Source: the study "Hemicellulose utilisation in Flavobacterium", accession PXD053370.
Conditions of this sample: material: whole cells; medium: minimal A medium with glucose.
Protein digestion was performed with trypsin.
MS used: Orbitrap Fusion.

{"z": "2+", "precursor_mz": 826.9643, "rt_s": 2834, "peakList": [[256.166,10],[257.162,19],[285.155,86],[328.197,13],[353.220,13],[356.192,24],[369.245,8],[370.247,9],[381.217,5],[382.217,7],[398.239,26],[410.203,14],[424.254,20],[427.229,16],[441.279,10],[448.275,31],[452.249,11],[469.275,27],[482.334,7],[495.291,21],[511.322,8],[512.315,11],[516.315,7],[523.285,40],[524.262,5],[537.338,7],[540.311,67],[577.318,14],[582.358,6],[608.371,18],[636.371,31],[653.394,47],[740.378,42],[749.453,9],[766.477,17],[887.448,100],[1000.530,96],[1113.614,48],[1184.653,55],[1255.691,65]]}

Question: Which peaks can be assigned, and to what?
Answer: y4 at 448.275 | y5 +E at 577.318 | y6 +Y at 740.378 | y7 +F at 887.448 | y8 +L at 1000.530 | y9 +I at 1113.614 | y10 +A at 1184.653 | y11 +A at 1255.691 | b3 +GNL at 285.155 | b4 +I at 398.239 | b5 +A at 469.275 | b6 +A at 540.311 | b7 +I at 653.394 | b8 +L at 766.477 | b5-NH3 at 452.249 | b6-NH3 at 523.285 | b7-NH3 at 636.371 | b8-NH3 at 749.453 | a3 at 257.162 | a5 at 441.279 | a6 at 512.315 | int. IAA at 256.166 | int. LIAA at 369.245

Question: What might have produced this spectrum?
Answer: GNLIAAILFYESTLK
Probability: 0.99

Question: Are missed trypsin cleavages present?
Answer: No missed cleavages.

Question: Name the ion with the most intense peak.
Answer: m/z 887.448 represents y7, namely the last 7 residues (FYESTLK), charge 1+.